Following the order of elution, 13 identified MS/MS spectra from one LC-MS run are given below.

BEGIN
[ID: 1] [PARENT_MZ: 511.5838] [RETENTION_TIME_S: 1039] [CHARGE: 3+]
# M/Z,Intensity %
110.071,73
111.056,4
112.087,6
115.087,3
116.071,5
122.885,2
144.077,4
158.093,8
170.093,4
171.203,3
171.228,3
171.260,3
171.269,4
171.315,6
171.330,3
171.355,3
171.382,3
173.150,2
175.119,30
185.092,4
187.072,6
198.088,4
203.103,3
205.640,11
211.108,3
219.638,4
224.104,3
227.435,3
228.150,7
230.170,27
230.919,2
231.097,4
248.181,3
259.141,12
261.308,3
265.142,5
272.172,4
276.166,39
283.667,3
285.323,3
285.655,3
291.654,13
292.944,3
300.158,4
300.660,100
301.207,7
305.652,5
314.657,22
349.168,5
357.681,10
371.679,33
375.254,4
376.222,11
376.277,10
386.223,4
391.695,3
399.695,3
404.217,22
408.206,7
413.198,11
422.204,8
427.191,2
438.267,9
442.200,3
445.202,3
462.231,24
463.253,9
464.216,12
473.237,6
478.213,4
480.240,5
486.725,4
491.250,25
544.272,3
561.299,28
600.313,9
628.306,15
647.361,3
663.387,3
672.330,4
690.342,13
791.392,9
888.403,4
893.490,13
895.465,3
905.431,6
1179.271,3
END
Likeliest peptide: [+229.1629]-C[+71.0371]SHNTEVGETR (90%)
Protein match: HMG box transcription factor BBX (BBX, Q8WY36); Position in protein: 874-884
Peak labels:
| m/z | ion |
|---|---|
| 175.119 | y1 |
| 276.166 | y2 |
| 462.231 | y4 |
| 561.299 | y5 |
| 690.342 | y6 |
| 791.392 | y7 |
| 905.431 | y8 |
| 404.217 | b1 |
| 491.250 | b2 |
| 628.306 | b3 |
| 314.657 | b3^2+ |
| 371.679 | b4^2+ |
| 422.204 | b5^2+ |
| 486.725 | b6^2+ |
| 158.093 | y1-17 |
| 259.141 | y2-17 |
| 445.202 | y4-17 |
| 544.272 | y5-17 |
| 672.330 | y6-18 |
| 888.403 | y8-17 |
| 473.237 | b2-18 |
| 305.652 | b3-18^2+ |
| 413.198 | b5-18^2+ |
| 478.213 | b6-17^2+ |
| 376.222 | a1 |
| 463.253 | a2 |
| 600.313 | a3 |
| 187.072 | internal GE |
| 203.103 | internal TE-28 |
| 231.097 | internal TE |
| 110.071 | Imm-H |
| 112.087 | Imm-R-17 |
| 230.170 | whole tag |

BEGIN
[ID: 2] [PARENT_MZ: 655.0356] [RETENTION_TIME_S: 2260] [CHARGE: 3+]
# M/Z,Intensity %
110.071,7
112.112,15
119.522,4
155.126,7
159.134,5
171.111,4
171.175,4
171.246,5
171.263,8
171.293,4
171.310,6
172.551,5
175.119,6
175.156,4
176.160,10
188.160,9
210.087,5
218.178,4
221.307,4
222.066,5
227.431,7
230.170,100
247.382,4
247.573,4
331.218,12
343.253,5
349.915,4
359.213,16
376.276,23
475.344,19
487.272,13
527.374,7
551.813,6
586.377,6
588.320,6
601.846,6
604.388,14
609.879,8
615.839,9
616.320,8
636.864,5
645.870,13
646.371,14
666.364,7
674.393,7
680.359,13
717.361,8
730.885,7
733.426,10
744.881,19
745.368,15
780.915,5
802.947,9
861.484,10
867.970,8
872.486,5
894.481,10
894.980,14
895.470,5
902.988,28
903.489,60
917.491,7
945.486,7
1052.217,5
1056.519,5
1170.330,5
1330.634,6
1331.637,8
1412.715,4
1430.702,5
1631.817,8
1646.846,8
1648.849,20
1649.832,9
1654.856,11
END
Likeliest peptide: [TMT6plex]-EQEEK[TMT6plex]QEEVK[TMT6plex] (99%)
Protein match: YEATS domain-containing protein 2 (YEATS2, Q9ULM3); Position in protein: 1310-1319
Peak labels:
| m/z | ion |
|---|---|
| 376.276 | y1 |
| 475.344 | y2 |
| 604.388 | y3 |
| 733.426 | y4 |
| 861.484 | y5 |
| 609.879 | y6^2+ |
| 674.393 | y7^2+ |
| 802.947 | y9^2+ |
| 359.213 | b1 |
| 487.272 | b2 |
| 616.320 | b3 |
| 745.368 | b4 |
| 551.813 | b5^2+ |
| 615.839 | b6^2+ |
| 680.359 | b7^2+ |
| 744.881 | b8^2+ |
| 586.377 | y3-18 |
| 331.218 | a1 |
| 588.320 | a3 |
| 717.361 | a4 |
| 230.170 | whole tag |

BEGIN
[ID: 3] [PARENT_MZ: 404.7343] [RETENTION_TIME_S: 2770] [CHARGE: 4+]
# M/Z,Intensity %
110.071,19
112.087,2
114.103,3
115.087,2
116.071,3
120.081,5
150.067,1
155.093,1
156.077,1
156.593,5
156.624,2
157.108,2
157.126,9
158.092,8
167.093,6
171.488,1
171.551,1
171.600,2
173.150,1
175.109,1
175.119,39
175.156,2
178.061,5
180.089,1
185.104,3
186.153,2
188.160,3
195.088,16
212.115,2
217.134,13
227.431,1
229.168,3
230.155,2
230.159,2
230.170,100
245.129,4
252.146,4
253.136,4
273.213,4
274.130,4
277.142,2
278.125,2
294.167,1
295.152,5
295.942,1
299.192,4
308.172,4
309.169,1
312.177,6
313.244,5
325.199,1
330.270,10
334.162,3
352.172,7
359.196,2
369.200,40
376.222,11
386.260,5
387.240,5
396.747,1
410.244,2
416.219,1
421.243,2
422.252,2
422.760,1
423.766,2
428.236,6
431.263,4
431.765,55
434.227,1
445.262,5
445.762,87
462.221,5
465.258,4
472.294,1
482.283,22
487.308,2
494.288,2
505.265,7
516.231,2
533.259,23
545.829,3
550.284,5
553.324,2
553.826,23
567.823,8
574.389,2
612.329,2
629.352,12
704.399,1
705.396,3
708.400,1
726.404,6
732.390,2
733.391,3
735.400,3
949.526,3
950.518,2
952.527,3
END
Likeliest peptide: [+229.1629]-C[+71.0371]EK[+229.1629]PFLGHR (90%)
Peak labels:
| m/z | ion |
|---|---|
| 175.119 | y1 |
| 312.177 | y2 |
| 156.593 | y2^2+ |
| 369.200 | y3 |
| 185.104 | y3^2+ |
| 482.283 | y4 |
| 629.352 | y5 |
| 726.404 | y6 |
| 533.259 | b2 |
| 445.762 | b3^2+ |
| 494.288 | b4^2+ |
| 567.823 | b5^2+ |
| 157.108 | y1-18 |
| 158.092 | y1-17 |
| 294.167 | y2-18 |
| 295.152 | y2-17 |
| 352.172 | y3-17 |
| 465.258 | y4-17 |
| 612.329 | y5-17 |
| 376.222 | a1 |
| 505.265 | a2 |
| 167.093 | internal GH-28 |
| 195.088 | internal GH |
| 217.134 | internal PF-28 |
| 245.129 | internal PF |
| 308.172 | internal LGH |
| 487.308 | internal EK[+229.1629] |
| 110.071 | Imm-H |
| 112.087 | Imm-R-17 |
| 120.081 | Imm-F |
| 230.170 | whole tag |

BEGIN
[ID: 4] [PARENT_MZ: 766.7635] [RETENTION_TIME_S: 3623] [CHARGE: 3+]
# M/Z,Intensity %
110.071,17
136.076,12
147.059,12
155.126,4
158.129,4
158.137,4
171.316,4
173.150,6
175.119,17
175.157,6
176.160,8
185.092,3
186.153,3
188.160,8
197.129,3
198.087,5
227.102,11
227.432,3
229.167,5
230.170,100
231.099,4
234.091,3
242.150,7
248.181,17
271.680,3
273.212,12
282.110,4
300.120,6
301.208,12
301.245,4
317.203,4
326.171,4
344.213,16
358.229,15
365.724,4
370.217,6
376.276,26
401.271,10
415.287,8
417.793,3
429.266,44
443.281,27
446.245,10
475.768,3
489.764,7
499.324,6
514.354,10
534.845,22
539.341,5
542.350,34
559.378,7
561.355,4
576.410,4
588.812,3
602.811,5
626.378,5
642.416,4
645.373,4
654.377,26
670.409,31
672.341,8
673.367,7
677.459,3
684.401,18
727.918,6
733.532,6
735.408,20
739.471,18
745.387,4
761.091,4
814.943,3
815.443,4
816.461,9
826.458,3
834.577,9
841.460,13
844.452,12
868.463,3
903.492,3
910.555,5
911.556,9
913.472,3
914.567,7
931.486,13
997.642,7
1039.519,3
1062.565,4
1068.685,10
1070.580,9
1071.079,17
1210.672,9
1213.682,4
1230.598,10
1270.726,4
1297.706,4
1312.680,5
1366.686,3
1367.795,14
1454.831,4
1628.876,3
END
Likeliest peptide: [+229.1629]-AGALQC[+71.0371]SPSDAYTK[+229.1629]K[+229.1629] (90%)
Protein match: Talin-1 (TLN1, Q9Y490); Position in protein: 1934-1948
Peak labels:
| m/z | ion |
|---|---|
| 376.276 | y1 |
| 733.532 | y2 |
| 834.577 | y3 |
| 417.793 | y3^2+ |
| 997.642 | y4 |
| 499.324 | y4^2+ |
| 1068.685 | y5 |
| 534.845 | y5^2+ |
| 1367.795 | y8 |
| 684.401 | y8^2+ |
| 1454.831 | y9 |
| 727.918 | y9^2+ |
| 1628.876 | y10 |
| 814.943 | y10^2+ |
| 301.208 | b1 |
| 358.229 | b2 |
| 429.266 | b3 |
| 542.350 | b4 |
| 670.409 | b5 |
| 844.452 | b6 |
| 931.486 | b7 |
| 1230.598 | b10 |
| 913.472 | b7-18 |
| 273.212 | a1 |
| 401.271 | a3 |
| 514.354 | a4 |
| 642.416 | a5 |
| 816.461 | a6 |
| 903.492 | a7 |
| 761.091 | prec-17^3+ |
| 242.150 | internal GAL |
| 282.110 | internal PSD-18 |
| 300.120 | internal PSD |
| 136.076 | Imm-Y |
| 230.170 | whole tag |
| 815.443 | y10^2+ isotope |

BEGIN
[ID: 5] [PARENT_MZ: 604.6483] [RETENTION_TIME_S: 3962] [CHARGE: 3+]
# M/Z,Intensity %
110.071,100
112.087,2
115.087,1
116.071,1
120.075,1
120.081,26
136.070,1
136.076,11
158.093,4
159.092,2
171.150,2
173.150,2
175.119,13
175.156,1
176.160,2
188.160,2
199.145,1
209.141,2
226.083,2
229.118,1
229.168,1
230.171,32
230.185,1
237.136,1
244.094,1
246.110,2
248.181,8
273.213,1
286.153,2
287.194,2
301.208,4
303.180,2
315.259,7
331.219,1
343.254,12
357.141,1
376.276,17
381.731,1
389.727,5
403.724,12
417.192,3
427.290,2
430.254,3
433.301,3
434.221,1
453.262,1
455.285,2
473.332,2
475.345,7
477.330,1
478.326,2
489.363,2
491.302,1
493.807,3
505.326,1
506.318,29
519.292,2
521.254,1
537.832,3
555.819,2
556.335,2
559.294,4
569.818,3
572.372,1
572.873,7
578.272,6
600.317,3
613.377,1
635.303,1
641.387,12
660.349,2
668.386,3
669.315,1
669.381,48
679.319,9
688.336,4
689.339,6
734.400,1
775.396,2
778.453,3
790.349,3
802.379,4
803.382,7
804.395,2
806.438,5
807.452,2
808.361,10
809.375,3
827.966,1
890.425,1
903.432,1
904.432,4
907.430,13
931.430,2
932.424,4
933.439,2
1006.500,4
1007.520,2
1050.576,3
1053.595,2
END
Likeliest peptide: [TMT6plex]-IYYHVVETGSMGAR (99%)
Protein match: Transmembrane 9 superfamily member 2 (TM9SF2, Q99805); Position in protein: 216-229
Peak labels:
| m/z | ion |
|---|---|
| 175.119 | y1 |
| 303.180 | y3 |
| 434.221 | y4 |
| 521.254 | y5 |
| 578.272 | y6 |
| 679.319 | y7 |
| 808.361 | y8 |
| 907.430 | y9 |
| 1006.500 | y10 |
| 343.254 | b1 |
| 506.318 | b2 |
| 669.381 | b3 |
| 806.438 | b4 |
| 403.724 | b4^2+ |
| 453.262 | b5^2+ |
| 158.093 | y1-17 |
| 286.153 | y3-17 |
| 417.192 | y4-17 |
| 790.349 | y8-18 |
| 315.259 | a1 |
| 478.326 | a2 |
| 641.387 | a3 |
| 171.150 | internal VV-28 |
| 199.145 | internal VV |
| 209.141 | internal HV-28 |
| 229.118 | internal VE |
| 237.136 | internal HV |
| 246.110 | internal TGS |
| 110.071 | Imm-H |
| 112.087 | Imm-R-17 |
| 136.076 | Imm-Y |
| 230.171 | whole tag |

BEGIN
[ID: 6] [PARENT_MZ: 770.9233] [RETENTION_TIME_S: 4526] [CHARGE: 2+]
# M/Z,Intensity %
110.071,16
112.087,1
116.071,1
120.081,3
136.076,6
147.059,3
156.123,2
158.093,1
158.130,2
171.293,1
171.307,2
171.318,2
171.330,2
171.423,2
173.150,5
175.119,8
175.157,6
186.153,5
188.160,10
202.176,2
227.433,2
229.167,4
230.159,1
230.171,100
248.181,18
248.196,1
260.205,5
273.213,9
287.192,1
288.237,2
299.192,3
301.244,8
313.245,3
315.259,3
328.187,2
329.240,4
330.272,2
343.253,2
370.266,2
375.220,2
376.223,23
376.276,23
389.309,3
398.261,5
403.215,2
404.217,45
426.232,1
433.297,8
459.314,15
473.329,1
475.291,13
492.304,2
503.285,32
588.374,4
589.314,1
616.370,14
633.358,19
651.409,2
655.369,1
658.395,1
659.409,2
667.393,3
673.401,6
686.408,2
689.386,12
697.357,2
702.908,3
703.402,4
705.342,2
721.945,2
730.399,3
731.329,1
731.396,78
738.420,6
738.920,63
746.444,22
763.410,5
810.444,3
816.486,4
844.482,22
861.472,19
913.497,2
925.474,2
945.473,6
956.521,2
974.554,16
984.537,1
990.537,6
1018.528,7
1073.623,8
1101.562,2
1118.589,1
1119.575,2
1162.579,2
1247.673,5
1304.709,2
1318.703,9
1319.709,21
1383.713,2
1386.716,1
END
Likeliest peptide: [+229.1629]-C[+71.0371]VIDIC[+71.0371]M[+15.9949]K[+229.1629] (90%)
Protein match: Eukaryotic translation initiation factor 3 subunit D (EIF3D, O15371); Position in protein: 493-500
Peak labels:
| m/z | ion |
|---|---|
| 376.276 | y1 |
| 697.357 | y3 |
| 810.444 | y4 |
| 925.474 | y5 |
| 404.217 | b1 |
| 503.285 | b2 |
| 616.370 | b3 |
| 731.396 | b4 |
| 844.482 | b5 |
| 1018.528 | b6 |
| 459.314 | y2-64 |
| 633.358 | y3-64 |
| 746.444 | y4-64 |
| 861.472 | y5-64 |
| 974.554 | y6-64 |
| 1073.623 | y7-64 |
| 1101.562 | b7-64 |
| 376.223 | a1 |
| 475.291 | a2 |
| 588.374 | a3 |
| 703.402 | a4 |
| 816.486 | a5 |
| 990.537 | a6 |
| 738.920 | prec-64^2+ |
| 328.187 | internal VID |
| 230.171 | whole tag |

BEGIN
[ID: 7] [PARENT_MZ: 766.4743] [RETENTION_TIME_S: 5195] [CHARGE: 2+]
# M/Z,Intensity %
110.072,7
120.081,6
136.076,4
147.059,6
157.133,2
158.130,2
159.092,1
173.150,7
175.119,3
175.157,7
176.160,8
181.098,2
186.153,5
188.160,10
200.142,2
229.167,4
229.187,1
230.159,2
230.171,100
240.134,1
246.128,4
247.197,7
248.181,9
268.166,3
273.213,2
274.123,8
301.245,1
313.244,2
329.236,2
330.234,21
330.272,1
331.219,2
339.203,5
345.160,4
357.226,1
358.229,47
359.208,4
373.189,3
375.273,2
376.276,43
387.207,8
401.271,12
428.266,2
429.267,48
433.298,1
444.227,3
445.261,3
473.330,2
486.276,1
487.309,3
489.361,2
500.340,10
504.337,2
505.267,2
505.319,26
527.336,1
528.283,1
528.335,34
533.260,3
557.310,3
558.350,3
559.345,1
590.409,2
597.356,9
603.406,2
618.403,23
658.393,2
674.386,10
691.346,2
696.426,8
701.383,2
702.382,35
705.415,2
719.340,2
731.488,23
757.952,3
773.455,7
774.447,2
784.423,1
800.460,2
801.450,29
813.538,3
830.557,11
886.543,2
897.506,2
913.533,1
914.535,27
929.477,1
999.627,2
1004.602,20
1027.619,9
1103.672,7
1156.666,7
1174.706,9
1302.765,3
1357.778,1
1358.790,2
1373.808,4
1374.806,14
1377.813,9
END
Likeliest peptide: [+229.1629]-QAVC[+71.0371]VLIEK[+229.1629] (90%)
Protein match: Tubulin-specific chaperone D (TBCD, Q9BTW9); Position in protein: 678-686
Peak labels:
| m/z | ion |
|---|---|
| 376.276 | y1 |
| 505.319 | y2 |
| 618.403 | y3 |
| 731.488 | y4 |
| 830.557 | y5 |
| 1004.602 | y6 |
| 1103.672 | y7 |
| 1174.706 | y8 |
| 358.229 | b1 |
| 429.267 | b2 |
| 528.335 | b3 |
| 702.382 | b4 |
| 801.450 | b5 |
| 914.535 | b6 |
| 1027.619 | b7 |
| 1156.666 | b8 |
| 487.309 | y2-18 |
| 784.423 | b5-17 |
| 897.506 | b6-17 |
| 330.234 | a1 |
| 401.271 | a2 |
| 500.340 | a3 |
| 674.386 | a4 |
| 773.455 | a5 |
| 886.543 | a6 |
| 999.627 | a7 |
| 757.952 | prec-17^2+ |
| 246.128 | internal VC[+71.0371]-28 |
| 274.123 | internal VC[+71.0371] |
| 345.160 | internal AVC[+71.0371] |
| 373.189 | internal VC[+71.0371]V |
| 387.207 | internal C[+71.0371]VL |
| 444.227 | internal AVC[+71.0371]V |
| 486.276 | internal VC[+71.0371]VL |
| 230.171 | whole tag |

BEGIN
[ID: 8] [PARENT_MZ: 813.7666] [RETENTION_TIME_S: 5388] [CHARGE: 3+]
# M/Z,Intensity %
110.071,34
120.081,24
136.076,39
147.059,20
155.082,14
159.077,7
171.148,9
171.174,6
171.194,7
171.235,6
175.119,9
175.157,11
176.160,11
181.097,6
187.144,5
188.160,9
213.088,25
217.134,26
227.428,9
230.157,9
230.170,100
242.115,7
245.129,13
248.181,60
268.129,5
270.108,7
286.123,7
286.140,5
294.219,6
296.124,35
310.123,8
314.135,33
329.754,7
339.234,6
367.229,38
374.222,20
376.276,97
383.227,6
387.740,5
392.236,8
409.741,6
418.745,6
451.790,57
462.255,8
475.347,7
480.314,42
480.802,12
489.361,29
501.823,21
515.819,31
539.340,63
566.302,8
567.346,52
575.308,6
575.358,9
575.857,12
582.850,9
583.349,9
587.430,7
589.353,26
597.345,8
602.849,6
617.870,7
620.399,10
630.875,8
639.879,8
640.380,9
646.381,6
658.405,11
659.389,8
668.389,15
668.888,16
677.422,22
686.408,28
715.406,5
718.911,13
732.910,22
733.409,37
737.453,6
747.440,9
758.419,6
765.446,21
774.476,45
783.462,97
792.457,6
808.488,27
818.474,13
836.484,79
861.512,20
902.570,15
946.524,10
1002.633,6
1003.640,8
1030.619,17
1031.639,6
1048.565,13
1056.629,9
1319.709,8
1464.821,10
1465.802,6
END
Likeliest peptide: [+229.1629]-HISPTAPDTLGC[+71.0371]YPFYK[+229.1629] (90%)
Protein match: DNA polymerase delta subunit 2 (POLD2, P49005); Position in protein: 373-389
Peak labels:
| m/z | ion |
|---|---|
| 376.276 | y1 |
| 539.340 | y2 |
| 686.408 | y3 |
| 783.462 | y4 |
| 392.236 | y4^2+ |
| 946.524 | y5 |
| 367.229 | b1 |
| 480.314 | b2 |
| 567.346 | b3 |
| 765.446 | b5 |
| 383.227 | b5^2+ |
| 836.484 | b6 |
| 418.745 | b6^2+ |
| 1048.565 | b8 |
| 575.308 | b9^2+ |
| 1319.709 | b11 |
| 747.440 | b5-18 |
| 374.222 | b5-18^2+ |
| 818.474 | b6-18 |
| 409.741 | b6-18^2+ |
| 566.302 | b9-18^2+ |
| 339.234 | a1 |
| 737.453 | a5 |
| 808.488 | a6 |
| 268.129 | internal SPT-18 |
| 286.140 | internal SPT |
| 296.124 | internal PDT-18 |
| 314.135 | internal PDT |
| 110.071 | Imm-H |
| 120.081 | Imm-F |
| 136.076 | Imm-Y |
| 230.170 | whole tag |

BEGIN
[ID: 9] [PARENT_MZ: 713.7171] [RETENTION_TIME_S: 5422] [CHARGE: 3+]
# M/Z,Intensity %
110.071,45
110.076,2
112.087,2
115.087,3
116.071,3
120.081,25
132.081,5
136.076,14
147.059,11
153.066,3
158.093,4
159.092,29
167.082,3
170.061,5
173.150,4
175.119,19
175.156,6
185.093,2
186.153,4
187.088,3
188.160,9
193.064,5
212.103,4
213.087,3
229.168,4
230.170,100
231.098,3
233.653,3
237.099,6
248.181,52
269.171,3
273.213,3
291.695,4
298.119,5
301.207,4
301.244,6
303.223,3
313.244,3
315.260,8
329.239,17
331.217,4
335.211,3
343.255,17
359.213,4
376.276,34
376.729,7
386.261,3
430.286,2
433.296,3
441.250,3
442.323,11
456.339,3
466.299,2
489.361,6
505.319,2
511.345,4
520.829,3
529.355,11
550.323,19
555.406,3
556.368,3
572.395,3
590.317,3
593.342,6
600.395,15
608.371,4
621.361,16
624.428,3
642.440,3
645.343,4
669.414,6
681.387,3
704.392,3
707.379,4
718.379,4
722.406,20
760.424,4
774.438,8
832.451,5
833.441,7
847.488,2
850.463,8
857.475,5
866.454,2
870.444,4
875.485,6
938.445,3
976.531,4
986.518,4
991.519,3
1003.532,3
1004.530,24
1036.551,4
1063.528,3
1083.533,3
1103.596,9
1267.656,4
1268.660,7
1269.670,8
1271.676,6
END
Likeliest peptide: [+229.1629]-VISAC[+71.0371]TEVWQTAC[+71.0371]K[+229.1629] (90%)
Protein match: F-box/WD repeat-containing protein 2 (FBXW2, Q9UKT8); Position in protein: 90-103
Peak labels:
| m/z | ion |
|---|---|
| 376.276 | y1 |
| 550.323 | y2 |
| 621.361 | y3 |
| 722.406 | y4 |
| 850.463 | y5 |
| 1036.551 | y6 |
| 329.239 | b1 |
| 442.323 | b2 |
| 529.355 | b3 |
| 600.395 | b4 |
| 774.438 | b5 |
| 875.485 | b6 |
| 1004.530 | b7 |
| 1103.596 | b8 |
| 704.392 | y4-18 |
| 832.451 | y5-18 |
| 833.441 | y5-17 |
| 511.345 | b3-18 |
| 857.475 | b6-18 |
| 986.518 | b7-18 |
| 1271.676 | b9-18 |
| 301.244 | a1 |
| 572.395 | a4 |
| 847.488 | a6 |
| 976.531 | a7 |
| 159.092 | Imm-W |
| 230.170 | whole tag |

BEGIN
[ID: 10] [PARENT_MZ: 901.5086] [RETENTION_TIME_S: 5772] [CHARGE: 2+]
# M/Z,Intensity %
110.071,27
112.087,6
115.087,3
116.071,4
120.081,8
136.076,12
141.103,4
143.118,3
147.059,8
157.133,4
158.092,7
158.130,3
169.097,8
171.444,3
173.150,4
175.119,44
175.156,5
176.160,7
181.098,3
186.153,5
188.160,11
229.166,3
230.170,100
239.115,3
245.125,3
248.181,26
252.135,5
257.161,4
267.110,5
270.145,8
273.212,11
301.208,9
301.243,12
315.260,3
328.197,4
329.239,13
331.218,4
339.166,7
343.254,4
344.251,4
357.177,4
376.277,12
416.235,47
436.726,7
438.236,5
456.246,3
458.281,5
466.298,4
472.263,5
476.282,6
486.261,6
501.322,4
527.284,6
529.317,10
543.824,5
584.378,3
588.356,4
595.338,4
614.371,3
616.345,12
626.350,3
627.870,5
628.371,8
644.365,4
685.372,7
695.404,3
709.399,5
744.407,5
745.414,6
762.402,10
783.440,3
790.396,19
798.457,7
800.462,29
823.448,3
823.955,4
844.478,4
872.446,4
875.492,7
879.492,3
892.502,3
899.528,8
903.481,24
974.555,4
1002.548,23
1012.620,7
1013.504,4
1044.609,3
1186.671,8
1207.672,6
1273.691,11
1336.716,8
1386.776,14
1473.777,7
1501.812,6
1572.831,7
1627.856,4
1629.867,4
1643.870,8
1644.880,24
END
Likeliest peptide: [+229.1629]-ADLSC[+71.0371]LVPATSVAVR (90%)
Protein match: Protein FAM98C (FAM98C, Q17RN3); Position in protein: 283-297
Peak labels:
| m/z | ion |
|---|---|
| 175.119 | y1 |
| 800.462 | y8 |
| 899.528 | y9 |
| 1012.620 | y10 |
| 1186.671 | y11 |
| 1273.691 | y12 |
| 1386.776 | y13 |
| 1501.812 | y14 |
| 301.208 | b1 |
| 416.235 | b2 |
| 529.317 | b3 |
| 616.345 | b4 |
| 790.396 | b5 |
| 903.481 | b6 |
| 1002.548 | b7 |
| 158.092 | y1-17 |
| 257.161 | y2-17 |
| 328.197 | y3-17 |
| 783.440 | y8-17 |
| 685.372 | y13-17^2+ |
| 273.212 | a1 |
| 501.322 | a3 |
| 588.356 | a4 |
| 762.402 | a5 |
| 974.555 | a7 |
| 892.502 | prec-18^2+ |
| 252.135 | internal PAT-18 |
| 270.145 | internal PAT |
| 357.177 | internal PATS |
| 456.246 | internal PATSV |
| 527.284 | internal PATSVA |
| 112.087 | Imm-R-17 |
| 230.170 | whole tag |

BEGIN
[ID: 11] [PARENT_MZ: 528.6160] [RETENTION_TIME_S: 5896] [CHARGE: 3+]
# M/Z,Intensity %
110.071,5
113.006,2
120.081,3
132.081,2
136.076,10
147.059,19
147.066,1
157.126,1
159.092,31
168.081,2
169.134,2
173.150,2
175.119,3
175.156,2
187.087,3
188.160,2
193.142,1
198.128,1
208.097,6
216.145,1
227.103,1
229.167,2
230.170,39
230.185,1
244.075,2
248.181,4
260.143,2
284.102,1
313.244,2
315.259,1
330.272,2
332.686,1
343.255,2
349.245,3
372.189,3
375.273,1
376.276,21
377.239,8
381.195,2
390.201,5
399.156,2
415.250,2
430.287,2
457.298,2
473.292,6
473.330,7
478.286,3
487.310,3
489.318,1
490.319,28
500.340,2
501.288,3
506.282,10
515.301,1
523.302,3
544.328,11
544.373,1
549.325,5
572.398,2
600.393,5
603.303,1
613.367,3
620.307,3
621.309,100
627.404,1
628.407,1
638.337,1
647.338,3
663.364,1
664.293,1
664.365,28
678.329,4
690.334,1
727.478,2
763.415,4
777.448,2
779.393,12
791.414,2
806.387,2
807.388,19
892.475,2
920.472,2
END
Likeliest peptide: [+229.1629]-FEDWLC[+71.0371]NK[+229.1629] (90%)
Protein match: RNA-binding protein 5 (RBM5, P52756); Position in protein: 182-189
Peak labels:
| m/z | ion |
|---|---|
| 376.276 | y1 |
| 490.319 | y2 |
| 664.365 | y3 |
| 332.686 | y3^2+ |
| 777.448 | y4 |
| 377.239 | b1 |
| 506.282 | b2 |
| 621.309 | b3 |
| 807.388 | b4 |
| 920.472 | b5 |
| 473.292 | y2-17 |
| 647.338 | y3-17 |
| 603.303 | b3-18 |
| 349.245 | a1 |
| 478.286 | a2 |
| 779.393 | a4 |
| 892.475 | a5 |
| 120.081 | Imm-F |
| 159.092 | Imm-W |
| 230.170 | whole tag |

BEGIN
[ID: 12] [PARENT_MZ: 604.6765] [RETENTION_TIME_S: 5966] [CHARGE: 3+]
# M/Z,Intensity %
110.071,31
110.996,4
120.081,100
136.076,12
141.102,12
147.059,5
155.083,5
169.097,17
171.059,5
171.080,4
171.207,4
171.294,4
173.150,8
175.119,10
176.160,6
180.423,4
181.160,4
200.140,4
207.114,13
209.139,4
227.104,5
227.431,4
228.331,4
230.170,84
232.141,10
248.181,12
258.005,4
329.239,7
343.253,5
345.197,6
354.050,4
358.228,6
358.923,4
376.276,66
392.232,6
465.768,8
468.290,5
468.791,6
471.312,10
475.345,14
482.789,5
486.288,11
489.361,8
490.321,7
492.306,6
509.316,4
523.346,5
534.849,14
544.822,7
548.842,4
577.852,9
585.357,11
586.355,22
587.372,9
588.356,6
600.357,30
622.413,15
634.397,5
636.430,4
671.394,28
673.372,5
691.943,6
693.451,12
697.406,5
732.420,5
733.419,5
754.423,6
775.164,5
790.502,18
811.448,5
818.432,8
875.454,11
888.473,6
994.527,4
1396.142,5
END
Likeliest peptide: [TMT6plex]-QIEAM[Oxidation]GFPAFVK[TMT6plex] (99%)
Protein match: Copper-transporting ATPase 1 (ATP7A, Q04656); Position in protein: 228-239
Peak labels:
| m/z | ion |
|---|---|
| 376.276 | y1 |
| 475.345 | y2 |
| 622.413 | y3 |
| 693.451 | y4 |
| 790.502 | y5 |
| 358.228 | b1 |
| 471.312 | b2 |
| 600.357 | b3 |
| 671.394 | b4 |
| 818.432 | b5 |
| 875.454 | b6 |
| 811.448 | b6-64 |
| 120.081 | Imm-F |
| 230.170 | whole tag |

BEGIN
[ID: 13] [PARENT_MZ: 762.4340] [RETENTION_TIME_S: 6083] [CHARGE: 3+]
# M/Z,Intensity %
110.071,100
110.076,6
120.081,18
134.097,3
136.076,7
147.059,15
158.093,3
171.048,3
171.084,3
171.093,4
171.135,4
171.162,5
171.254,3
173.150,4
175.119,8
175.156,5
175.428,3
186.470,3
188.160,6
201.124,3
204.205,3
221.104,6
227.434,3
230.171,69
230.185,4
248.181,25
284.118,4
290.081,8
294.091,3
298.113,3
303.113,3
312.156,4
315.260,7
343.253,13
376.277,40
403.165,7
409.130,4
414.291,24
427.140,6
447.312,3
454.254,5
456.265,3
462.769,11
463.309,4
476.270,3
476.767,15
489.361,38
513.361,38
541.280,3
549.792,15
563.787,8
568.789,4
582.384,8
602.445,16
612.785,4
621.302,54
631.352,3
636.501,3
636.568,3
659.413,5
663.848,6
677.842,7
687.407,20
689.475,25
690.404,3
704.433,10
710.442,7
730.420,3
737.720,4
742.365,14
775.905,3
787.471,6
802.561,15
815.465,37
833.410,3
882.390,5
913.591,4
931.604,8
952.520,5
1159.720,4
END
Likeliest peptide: [+229.1629]-LAVC[+71.0371]QHC[+71.0371]DLELSILK[+229.1629] (90%)
Protein match: TRAF-type zinc finger domain-containing protein 1 (TRAFD1, O14545); Position in protein: 87-101
Peak labels:
| m/z | ion |
|---|---|
| 376.277 | y1 |
| 489.361 | y2 |
| 602.445 | y3 |
| 689.475 | y4 |
| 802.561 | y5 |
| 931.604 | y6 |
| 1159.720 | y8 |
| 343.253 | b1 |
| 414.291 | b2 |
| 513.361 | b3 |
| 687.407 | b4 |
| 815.465 | b5 |
| 952.520 | b6 |
| 476.767 | b6^2+ |
| 563.787 | b7^2+ |
| 621.302 | b8^2+ |
| 677.842 | b9^2+ |
| 742.365 | b10^2+ |
| 913.591 | y6-18 |
| 612.785 | b8-17^2+ |
| 315.260 | a1 |
| 659.413 | a4 |
| 787.471 | a5 |
| 201.124 | internal LS |
| 290.081 | internal C[+71.0371]D |
| 303.113 | internal C[+71.0371]Q |
| 403.165 | internal C[+71.0371]DL |
| 427.140 | internal HC[+71.0371]D |
| 110.071 | Imm-H |
| 230.171 | whole tag |

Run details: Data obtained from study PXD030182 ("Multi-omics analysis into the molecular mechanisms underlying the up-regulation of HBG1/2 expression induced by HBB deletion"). The material is from Homo sapiens. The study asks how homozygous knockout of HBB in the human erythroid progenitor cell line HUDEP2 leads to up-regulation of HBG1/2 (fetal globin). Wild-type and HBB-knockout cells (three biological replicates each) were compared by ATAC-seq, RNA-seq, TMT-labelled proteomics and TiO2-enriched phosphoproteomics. Sample conditions: strain: HUDEP2; material: cells; mixed conditions: wild type and HBB knockout. The digestion used trypsin. Measured on LTQ Orbitrap (HCD).